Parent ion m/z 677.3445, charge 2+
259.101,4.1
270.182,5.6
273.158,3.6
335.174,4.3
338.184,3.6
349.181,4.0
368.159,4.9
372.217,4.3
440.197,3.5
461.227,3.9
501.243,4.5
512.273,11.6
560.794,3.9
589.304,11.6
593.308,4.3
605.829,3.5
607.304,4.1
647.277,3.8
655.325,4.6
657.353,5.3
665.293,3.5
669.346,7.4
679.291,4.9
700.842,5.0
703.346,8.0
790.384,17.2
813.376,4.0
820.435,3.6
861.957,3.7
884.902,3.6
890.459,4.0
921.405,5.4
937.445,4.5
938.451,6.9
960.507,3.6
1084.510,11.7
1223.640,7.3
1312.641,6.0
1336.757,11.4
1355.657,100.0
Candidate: VAVFFSNGQAASR (confidence 90%)
Modified residues: none | Chemical formula: C60H92N18O18 | Precursor mass error: -6.8 ppm | Matched intensity: 18% | Backbone bonds with an ion: 5 of 12 | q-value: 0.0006 | Protein: Collagen alpha-5(VI) chain (Col6a5, A6H584) | Position in protein: 1899-1911 | Protein's organism: Mus musculus
Peaks accounted for:
259.101,4.1 [?]
270.182,5.6 [b3]
273.158,3.6 [?]
335.174,4.3 [?]
338.184,3.6 [?]
349.181,4.0 [?]
368.159,4.9 [?]
372.217,4.3 [?]
440.197,3.5 [?]
461.227,3.9 [?]
501.243,4.5 [?]
512.273,11.6 [?]
560.794,3.9 [?]
589.304,11.6 [y6]
593.308,4.3 [?]
605.829,3.5 [?]
607.304,4.1 [?]
647.277,3.8 [?]
655.325,4.6 [?]
657.353,5.3 [?]
665.293,3.5 [?]
669.346,7.4 [?]
679.291,4.9 [?]
700.842,5.0 [?]
703.346,8.0 [y7]
790.384,17.2 [y8]
813.376,4.0 [?]
820.435,3.6 [?]
861.957,3.7 [?]
884.902,3.6 [?]
890.459,4.0 [?]
921.405,5.4 [?]
937.445,4.5 [y9]
938.451,6.9 [?]
960.507,3.6 [?]
1084.510,11.7 [y10]
1223.640,7.3 [?]
1312.641,6.0 [?]
1336.757,11.4 [?]
1355.657,100.0 [?]

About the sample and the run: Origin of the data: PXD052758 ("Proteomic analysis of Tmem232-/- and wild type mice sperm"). The analysed material came from Mus musculus. Proteolysis was carried out with trypsin. What were the spectra measured on? timsTOF Pro. Where isotope peaks gave a fragment's charge, it was converted to its singly charged m/z.